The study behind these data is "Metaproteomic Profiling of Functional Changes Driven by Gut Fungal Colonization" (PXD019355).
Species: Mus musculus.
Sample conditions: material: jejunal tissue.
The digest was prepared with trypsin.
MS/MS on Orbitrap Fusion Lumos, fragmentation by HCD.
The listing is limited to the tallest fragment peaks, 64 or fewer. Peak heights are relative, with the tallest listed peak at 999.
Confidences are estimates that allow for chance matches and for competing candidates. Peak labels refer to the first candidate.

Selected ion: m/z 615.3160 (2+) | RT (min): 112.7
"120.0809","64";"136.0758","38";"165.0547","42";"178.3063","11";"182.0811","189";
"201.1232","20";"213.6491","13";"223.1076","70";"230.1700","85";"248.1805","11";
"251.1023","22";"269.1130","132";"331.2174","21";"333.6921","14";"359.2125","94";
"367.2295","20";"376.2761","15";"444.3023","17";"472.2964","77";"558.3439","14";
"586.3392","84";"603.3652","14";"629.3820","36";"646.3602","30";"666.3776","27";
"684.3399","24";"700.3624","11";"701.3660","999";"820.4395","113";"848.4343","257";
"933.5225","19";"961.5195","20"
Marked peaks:
182.0811	y1 +Y
269.1130	y2 +S
359.2125	b1 +(tmt)-E
472.2964	b2 +L
586.3392	b3 +N
701.3660	b4 +D
848.4343	b5 +F
961.5195	b6 +I
251.1023	y2-H2O
684.3399	b4-NH3
331.2174	a1
444.3023	a2
558.3439	a3
820.4395	a5
933.5225	a6
201.1232	int(IS)
120.0809	immonium F
136.0758	immonium Y
230.1700	intact tag
Top candidate: (tmt)-ELNDFISY
Estimated probability: 99%
Next best: -
Modified residues: a TMT 6/10/11-plex tag on the N-terminus; Molecular formula: C54[13C]4H85N10[15N]O18; Monoisotopic mass: 1228.6179 Da; Precursor error: -0.3 ppm; Protein: Protein disulfide-isomerase A3 (Pdia3, P27773); Protein positions: 472-479